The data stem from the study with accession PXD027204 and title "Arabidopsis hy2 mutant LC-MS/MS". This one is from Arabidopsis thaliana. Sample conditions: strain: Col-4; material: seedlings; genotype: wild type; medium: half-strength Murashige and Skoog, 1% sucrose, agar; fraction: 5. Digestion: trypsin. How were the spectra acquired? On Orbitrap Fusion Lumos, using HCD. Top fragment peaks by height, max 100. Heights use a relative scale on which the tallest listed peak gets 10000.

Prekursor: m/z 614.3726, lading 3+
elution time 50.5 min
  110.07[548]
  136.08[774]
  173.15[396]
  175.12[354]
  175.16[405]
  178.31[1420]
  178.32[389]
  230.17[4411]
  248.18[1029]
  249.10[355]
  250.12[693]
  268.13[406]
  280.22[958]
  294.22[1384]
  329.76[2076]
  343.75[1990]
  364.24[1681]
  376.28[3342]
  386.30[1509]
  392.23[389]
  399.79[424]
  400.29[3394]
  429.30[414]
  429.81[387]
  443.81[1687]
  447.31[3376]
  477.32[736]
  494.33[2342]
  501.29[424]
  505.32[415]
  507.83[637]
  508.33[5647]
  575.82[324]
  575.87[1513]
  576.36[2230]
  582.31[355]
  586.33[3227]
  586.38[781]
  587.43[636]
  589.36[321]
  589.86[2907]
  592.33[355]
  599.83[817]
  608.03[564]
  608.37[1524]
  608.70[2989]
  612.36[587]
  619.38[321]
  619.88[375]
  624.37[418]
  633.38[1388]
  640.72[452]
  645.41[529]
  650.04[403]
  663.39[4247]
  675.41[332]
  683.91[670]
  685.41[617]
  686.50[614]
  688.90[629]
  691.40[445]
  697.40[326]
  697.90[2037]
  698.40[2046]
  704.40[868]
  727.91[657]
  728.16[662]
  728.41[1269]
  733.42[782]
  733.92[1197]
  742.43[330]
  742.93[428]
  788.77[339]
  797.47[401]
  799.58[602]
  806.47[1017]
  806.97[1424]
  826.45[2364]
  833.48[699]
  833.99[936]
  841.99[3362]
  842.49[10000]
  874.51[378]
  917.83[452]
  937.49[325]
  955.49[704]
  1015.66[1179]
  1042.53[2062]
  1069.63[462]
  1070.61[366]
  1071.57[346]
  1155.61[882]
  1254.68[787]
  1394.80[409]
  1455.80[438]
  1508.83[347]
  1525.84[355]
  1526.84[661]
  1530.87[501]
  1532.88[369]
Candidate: (tmt)-K(tmt)VLSEYSEAK(tmt), very high, 99%
Molecular formula: C75[13C]12H144N15[15N]3O24; Theoretical neutral mass: 1840.0914 Da; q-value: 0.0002; Observed mass: 1840.096 Da; Residues the ladder does not order: none
Assignments: 136.08 imm(Y) | 230.17 intact tag | 294.22 b1²⁺ | 343.75 b2²⁺ | 376.28 y1 | 400.29 b3²⁺ | 429.30 y2-H2O | 443.81 b4²⁺ | 447.31 y2 | 508.33 b5²⁺ | 576.36 y3 | 587.43 b1 | 589.86 b6²⁺ | 608.37 prec-H2O³⁺ | 608.70 prec-H2O³⁺ M+1 | 624.37 b7-H2O²⁺ | 633.38 b7²⁺ | 663.39 y4 | 686.50 b2 | 688.90 b8-H2O²⁺ | 697.90 b8²⁺ | 698.40 b8²⁺ M+1 | 733.42 b9²⁺ | 733.92 b9²⁺ M+1 | 799.58 b3 | 826.45 y5 | 937.49 y6-H2O | 955.49 y6 | 1015.66 b5 | 1042.53 y7 | 1155.61 y8 | 1254.68 y9 | 1394.80 b8